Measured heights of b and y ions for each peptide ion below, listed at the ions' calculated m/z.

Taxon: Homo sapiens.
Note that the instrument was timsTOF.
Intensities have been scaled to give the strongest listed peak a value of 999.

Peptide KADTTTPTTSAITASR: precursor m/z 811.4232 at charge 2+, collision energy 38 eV
315.166 / 489 <b3>; 434.236 / 358 <y4>; 517.262 / 434 <b5>; 547.320 / 338 <y5>;
618.309 / 434 <b6>; 618.357 / 889 <y6>; 705.389 / 593 <y7>; 806.437 / 269 <y8>;
816.410 / 544 <b8>; 907.484 / 344 <y9>; 917.457 / 310 <b9>; 1004.490 / 358 <b10>;
1004.537 / 999 <y10>; 1075.527 / 413 <b11>; 1105.585 / 262 <y11>; 1188.611 / 358 <b12>;
1206.632 / 372 <y12>; 1289.658 / 241 <b13>; 1307.680 / 661 <y13>; 1493.744 / 220 <y15>

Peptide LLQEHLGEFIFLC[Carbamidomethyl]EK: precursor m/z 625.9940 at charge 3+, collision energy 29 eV
348.673 / 999 <y5++>; 436.186 / 475 <y3>; 460.745 / 545 <b8++>; 534.280 / 461 <b9++>;
549.270 / 349 <y4>; 696.339 / 845 <y5>; 734.420 / 489 <b6>; 761.374 / 747 <y12++>;
809.423 / 475 <y6>; 920.484 / 510 <b8>; 956.491 / 272 <y7>; 1067.552 / 643 <b9>;
1142.555 / 894 <y9>

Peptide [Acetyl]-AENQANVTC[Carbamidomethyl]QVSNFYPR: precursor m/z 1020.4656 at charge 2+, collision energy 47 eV
357.140 / 999 <b3>; 485.199 / 869 <b4>; 556.236 / 487 <b5>; 1484.695 / 536 <y12>;
1555.732 / 317 <y13>; 1683.791 / 755 <y14>

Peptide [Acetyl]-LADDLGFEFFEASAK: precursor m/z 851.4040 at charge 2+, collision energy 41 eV
342.166 / 356 <b3>; 376.219 / 217 <y4>; 457.193 / 999 <b4>; 505.262 / 426 <y5>;
570.277 / 300 <b5>; 627.298 / 269 <b6>; 652.330 / 439 <y6>; 774.367 / 326 <b7>;
799.398 / 834 <y7>; 903.409 / 226 <b8>; 928.441 / 673 <y8>; 1075.510 / 582 <y9>;
1132.531 / 417 <y10>; 1245.615 / 226 <y11>; 1360.642 / 191 <y12>; 1475.669 / 169 <y13>

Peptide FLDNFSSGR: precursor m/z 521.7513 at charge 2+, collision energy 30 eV
261.160 / 142 <b2>; 319.172 / 201 <y3>; 376.187 / 54 <b3>; 406.204 / 213 <y4>;
490.230 / 121 <b4>; 553.273 / 266 <y5>; 637.298 / 151 <b5>; 667.316 / 218 <y6>;
724.330 / 67 <b6>; 782.343 / 999 <y7>; 868.384 / 109 <b8>; 895.427 / 83 <y8>

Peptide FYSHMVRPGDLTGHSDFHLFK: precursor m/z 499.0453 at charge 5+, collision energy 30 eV
294.181 / 326 <y2>; 346.200 / 612 <y5++>; 398.171 / 469 <b3>; 407.265 / 421 <y3>;
515.759 / 469 <y8++>; 535.230 / 326 <b4>; 544.270 / 999 <y9++>; 544.324 / 455 <y4>;
595.774 / 863 <b10++>; 651.336 / 353 <y11++>; 652.316 / 646 <b11++>; 691.393 / 224 <y5>;
702.840 / 537 <b12++>; 737.360 / 571 <y13++>; 765.339 / 394 <b6>; 785.886 / 781 <y14++>;
806.420 / 727 <y6>; 893.452 / 299 <y7>

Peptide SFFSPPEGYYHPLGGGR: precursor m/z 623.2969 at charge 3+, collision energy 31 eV
235.108 / 419 <b2>; 346.183 / 285 <y4>; 382.176 / 452 <b3>; 459.267 / 414 <y5>;
469.208 / 828 <b4>; 538.767 / 490 <y10++>; 556.320 / 233 <y6>; 603.289 / 376 <y11++>;
651.815 / 500 <y12++>; 693.379 / 390 <y7>; 700.341 / 999 <y13++>; 743.857 / 400 <y14++>;
817.392 / 485 <y15++>; 856.442 / 423 <y8>; 1076.527 / 419 <y10>; 1205.570 / 138 <y11>;
1302.623 / 257 <y12>